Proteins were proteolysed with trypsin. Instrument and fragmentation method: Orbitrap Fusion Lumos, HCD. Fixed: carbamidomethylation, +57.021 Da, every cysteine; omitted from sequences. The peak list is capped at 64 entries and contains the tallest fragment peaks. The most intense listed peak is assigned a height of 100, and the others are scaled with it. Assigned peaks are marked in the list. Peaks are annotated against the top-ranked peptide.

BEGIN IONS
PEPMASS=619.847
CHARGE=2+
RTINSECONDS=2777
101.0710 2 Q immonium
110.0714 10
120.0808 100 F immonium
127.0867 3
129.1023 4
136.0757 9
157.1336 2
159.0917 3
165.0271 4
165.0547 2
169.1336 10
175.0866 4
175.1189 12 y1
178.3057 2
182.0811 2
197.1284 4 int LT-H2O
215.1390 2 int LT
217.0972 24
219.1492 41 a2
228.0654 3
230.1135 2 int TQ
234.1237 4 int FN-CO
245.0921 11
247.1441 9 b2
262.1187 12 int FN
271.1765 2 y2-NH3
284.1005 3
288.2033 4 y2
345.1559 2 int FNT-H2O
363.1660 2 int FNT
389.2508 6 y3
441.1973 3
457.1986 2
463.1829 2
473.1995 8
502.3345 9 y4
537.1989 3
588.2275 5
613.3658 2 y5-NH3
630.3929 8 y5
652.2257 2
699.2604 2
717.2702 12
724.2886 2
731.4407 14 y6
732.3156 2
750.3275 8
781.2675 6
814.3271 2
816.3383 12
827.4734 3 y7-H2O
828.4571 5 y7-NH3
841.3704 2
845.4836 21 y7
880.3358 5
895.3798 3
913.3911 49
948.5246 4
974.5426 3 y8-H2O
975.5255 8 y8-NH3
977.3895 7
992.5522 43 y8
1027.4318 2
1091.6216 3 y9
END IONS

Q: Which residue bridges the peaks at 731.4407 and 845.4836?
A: The gap is 114.0429, which matches asparagine (N), residue mass 114.0429.

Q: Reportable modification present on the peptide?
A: None to report.

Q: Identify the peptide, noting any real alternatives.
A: FVFNTQLTIR - 0.99